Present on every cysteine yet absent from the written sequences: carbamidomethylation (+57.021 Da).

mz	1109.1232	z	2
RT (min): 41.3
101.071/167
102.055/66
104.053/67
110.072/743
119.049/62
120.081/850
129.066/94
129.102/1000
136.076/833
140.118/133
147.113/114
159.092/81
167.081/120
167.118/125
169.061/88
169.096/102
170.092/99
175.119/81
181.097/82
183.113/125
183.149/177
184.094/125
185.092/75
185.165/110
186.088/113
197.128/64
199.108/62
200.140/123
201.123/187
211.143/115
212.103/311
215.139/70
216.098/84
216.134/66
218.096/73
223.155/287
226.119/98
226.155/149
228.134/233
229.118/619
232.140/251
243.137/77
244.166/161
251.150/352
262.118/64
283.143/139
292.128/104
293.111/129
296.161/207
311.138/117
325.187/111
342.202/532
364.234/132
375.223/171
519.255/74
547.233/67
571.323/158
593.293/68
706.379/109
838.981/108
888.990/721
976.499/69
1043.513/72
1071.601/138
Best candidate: VELVPPTPAEIPTAIQSVKK(succ) (80%) or VELVPPTPAEIPTAIQSVK(succ)K (10%)
The fragments leave the site open.
Precursor neutral mass: 2216.232 Da
Ion assignments for the leading candidate:
101.071/167 imm(Q)
102.055/66 imm(E)
104.053/67 n/a
110.072/743 n/a
119.049/62 n/a
120.081/850 n/a
129.066/94 n/a
129.102/1000 n/a
136.076/833 n/a
140.118/133 n/a
147.113/114 n/a
159.092/81 n/a
167.081/120 n/a
167.118/125 n/a
169.061/88 n/a
169.096/102 n/a
170.092/99 n/a
175.119/81 n/a
181.097/82 n/a
183.113/125 n/a
183.149/177 n/a
184.094/125 n/a
185.092/75 n/a
185.165/110 n/a
186.088/113 n/a
197.128/64 n/a
199.108/62 n/a
200.140/123 n/a
201.123/187 a2
211.143/115 n/a
212.103/311 n/a
215.139/70 n/a
216.098/84 n/a
216.134/66 n/a
218.096/73 n/a
223.155/287 n/a
226.119/98 n/a
226.155/149 n/a
228.134/233 n/a
229.118/619 b2
232.140/251 n/a
243.137/77 n/a
244.166/161 n/a
251.150/352 n/a
262.118/64 n/a
283.143/139 n/a
292.128/104 n/a
293.111/129 n/a
296.161/207 n/a
311.138/117 n/a
325.187/111 n/a
342.202/532 b3
364.234/132 n/a
375.223/171 y2
519.255/74 n/a
547.233/67 n/a
571.323/158 n/a
593.293/68 n/a
706.379/109 n/a
838.981/108 n/a
888.990/721 y16 2+
976.499/69 n/a
1043.513/72 n/a
1071.601/138 y9

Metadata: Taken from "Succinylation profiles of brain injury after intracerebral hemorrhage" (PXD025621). Sample organism: Mus musculus. Conditions of this sample: strain: C57BL/6; material: brain tissue; treatment: sham (saline injection); time: 3 days after surgery; extract: succinyllysine-enriched peptides. Protease for the digest: trypsin. For these measurements the instrument was Q Exactive HF and fragmentation was done by HCD.